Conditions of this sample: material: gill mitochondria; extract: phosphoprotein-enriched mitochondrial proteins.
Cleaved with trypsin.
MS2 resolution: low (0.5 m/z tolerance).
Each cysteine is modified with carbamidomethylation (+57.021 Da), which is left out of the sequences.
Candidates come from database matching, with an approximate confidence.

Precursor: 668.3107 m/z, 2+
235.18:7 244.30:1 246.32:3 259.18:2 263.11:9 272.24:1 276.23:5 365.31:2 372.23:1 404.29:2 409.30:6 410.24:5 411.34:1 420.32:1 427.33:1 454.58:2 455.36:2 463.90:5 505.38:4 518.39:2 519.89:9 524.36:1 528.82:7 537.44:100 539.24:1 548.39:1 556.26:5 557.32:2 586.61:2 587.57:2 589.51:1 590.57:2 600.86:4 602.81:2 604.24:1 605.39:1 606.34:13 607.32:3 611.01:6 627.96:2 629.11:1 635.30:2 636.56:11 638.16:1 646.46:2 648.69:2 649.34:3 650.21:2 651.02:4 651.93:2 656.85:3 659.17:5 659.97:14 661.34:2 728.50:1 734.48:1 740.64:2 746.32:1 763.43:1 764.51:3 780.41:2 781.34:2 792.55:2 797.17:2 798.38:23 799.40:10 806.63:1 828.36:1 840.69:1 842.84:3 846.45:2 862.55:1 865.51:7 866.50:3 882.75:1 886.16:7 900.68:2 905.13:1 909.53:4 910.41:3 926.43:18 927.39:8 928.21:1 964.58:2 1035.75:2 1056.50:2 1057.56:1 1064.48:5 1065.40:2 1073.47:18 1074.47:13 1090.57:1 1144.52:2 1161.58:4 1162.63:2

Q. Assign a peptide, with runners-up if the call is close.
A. {"YVFQQNM[Oxidation]YAR": 0.99}

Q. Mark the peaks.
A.
537.44,y8²⁺
798.38,y6
926.43,y7
1073.47,y8
1074.47,y8+i
799.40,y6+i
263.11,b2
927.39,b7
235.18,a2
409.30,y3
463.90,y7²⁺
556.26,y4
410.24,b3
1161.58,b9
649.34,b5-NH3
1162.63,b9+i
780.41,b6
557.32,y4+i
411.34,b3+i
928.21,b7+i

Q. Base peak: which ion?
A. The peak at m/z 537.44 is y8²⁺: the last 8 residues (FQQNMYAR), charge 2+.

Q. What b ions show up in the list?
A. b2, b3, b6, b7 and b9.

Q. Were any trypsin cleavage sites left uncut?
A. No missed cleavages.

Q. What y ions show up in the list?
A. y3, y4, y6, y7 and y8.